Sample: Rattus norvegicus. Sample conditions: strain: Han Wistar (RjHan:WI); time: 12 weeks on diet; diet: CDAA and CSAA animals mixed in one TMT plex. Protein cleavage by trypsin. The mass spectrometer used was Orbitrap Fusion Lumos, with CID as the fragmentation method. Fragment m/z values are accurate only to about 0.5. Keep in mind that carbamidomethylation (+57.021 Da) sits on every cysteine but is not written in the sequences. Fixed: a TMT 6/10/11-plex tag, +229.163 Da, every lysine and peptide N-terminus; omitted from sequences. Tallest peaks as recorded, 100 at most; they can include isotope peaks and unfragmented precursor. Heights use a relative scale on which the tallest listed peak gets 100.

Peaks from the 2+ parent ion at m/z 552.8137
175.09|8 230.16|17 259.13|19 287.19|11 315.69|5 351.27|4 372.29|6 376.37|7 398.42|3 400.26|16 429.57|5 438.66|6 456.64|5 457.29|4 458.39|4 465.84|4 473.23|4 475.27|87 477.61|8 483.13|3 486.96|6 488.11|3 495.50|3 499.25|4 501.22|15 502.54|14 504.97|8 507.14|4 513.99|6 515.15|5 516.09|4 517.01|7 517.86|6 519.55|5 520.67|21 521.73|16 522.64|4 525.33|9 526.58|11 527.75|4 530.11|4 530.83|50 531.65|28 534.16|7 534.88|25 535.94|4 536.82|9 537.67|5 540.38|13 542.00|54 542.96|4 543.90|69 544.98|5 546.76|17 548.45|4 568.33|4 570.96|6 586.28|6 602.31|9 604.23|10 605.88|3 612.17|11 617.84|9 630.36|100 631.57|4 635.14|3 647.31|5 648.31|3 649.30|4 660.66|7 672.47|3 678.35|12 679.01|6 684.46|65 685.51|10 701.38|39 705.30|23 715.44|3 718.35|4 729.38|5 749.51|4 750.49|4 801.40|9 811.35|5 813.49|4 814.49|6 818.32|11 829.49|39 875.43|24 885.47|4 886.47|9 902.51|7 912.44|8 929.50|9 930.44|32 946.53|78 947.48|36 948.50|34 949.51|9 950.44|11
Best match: GLTEVNSR
Certainty: 0.98
Lower-ranked matches: none found
Chemical formula: C43[13C]4H82N13[15N]O16; Monoisotopic mass: 1103.6138 Da; Precursor error: -0.8 ppm; Source protein: Sciellin (Scel, A0A8I6AX24); Precursor neutral mass: 1103.613 Da; Residues the ladder does not order: N6-S7
What each peak is:
* 175.09 = y(1)
* 259.13 = a(1)
* 287.19 = b(1)
* 372.29 = a(2)
* 400.26 = b(2)
* 457.29 = y(4)-H2O
* 473.23 = a(3)
* 475.27 = y(4)
* 501.22 = b(3)
* 543.90 = p-H2O++
* 586.28 = y(5)-H2O
* 602.31 = a(4)
* 604.23 = y(5)
* 630.36 = b(4)
* 705.30 = y(6)
* 729.38 = b(5)
* 801.40 = y(7)-NH3
* 818.32 = y(7)
* 902.51 = a(7)
* 912.44 = b(7)-H2O
* 930.44 = b(7)